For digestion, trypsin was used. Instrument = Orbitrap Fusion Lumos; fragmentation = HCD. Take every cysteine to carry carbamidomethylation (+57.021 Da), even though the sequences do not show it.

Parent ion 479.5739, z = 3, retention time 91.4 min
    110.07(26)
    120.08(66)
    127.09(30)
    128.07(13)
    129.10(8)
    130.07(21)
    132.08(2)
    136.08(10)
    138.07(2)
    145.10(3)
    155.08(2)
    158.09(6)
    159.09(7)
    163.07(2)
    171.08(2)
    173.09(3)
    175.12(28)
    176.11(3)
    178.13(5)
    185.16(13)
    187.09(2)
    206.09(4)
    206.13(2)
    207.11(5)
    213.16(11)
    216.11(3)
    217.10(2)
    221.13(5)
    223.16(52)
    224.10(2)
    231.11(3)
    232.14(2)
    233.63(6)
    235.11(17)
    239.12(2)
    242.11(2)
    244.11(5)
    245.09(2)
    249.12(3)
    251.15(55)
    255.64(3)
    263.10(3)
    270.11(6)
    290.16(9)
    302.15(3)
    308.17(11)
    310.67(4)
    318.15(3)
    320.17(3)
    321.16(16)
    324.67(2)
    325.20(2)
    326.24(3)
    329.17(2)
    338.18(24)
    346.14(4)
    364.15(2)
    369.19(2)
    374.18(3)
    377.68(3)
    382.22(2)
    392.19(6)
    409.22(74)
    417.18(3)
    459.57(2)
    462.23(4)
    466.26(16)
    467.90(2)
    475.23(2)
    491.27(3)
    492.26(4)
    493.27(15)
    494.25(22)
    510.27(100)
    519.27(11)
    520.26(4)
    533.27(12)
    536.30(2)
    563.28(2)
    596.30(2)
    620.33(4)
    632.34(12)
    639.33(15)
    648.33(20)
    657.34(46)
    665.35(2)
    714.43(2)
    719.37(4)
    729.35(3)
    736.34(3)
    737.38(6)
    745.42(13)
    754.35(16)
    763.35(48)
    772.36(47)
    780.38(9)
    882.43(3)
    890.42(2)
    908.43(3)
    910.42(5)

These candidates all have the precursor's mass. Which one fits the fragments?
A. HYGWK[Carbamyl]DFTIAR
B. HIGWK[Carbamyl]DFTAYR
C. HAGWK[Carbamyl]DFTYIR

Candidate B. The b and y ion matches total 1 for A, 13 for B and 1 for C.

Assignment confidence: 90%
Fragment matches: 110.07 (immonium H) | 120.08 (immonium F) | 136.08 (immonium Y) | 145.10 (int TA-CO) | 155.08 (int TA-H2O) | 158.09 (y1-NH3) | 159.09 (immonium W) | 173.09 (int TA) | 175.12 (y1) | 207.11 (int AY-CO) | 216.11 (int GW-CO) | 221.13 (int FT-CO) | 223.16 (a2) | 231.11 (int FT-H2O) | 235.11 (int AY) | 244.11 (int GW) | 249.12 (int FT) | 251.15 (b2) | 255.64 (y4++) | 263.10 (int DF) | 290.16 (b3-H2O) | 308.17 (b3) | 320.17 (y5-H2O++) | 321.16 (y2-NH3) | 324.67 (b5-NH3++) | 329.17 (y5++) | 338.18 (y2) | 346.14 (int DFT-H2O) | 364.15 (int DFT) | 377.68 (y6-H2O++) | 392.19 (y3-NH3) | 409.22 (y3) | 466.26 (a4) | 492.26 (y4-H2O) | 494.25 (b4) | 510.27 (y4) | 639.33 (y5-H2O) | 648.33 (b5-NH3) | 657.34 (y5) | 665.35 (b5) | 754.35 (y6-H2O) | 763.35 (b6-NH3) | 772.36 (y6) | 780.38 (b6) | 910.42 (b7-NH3)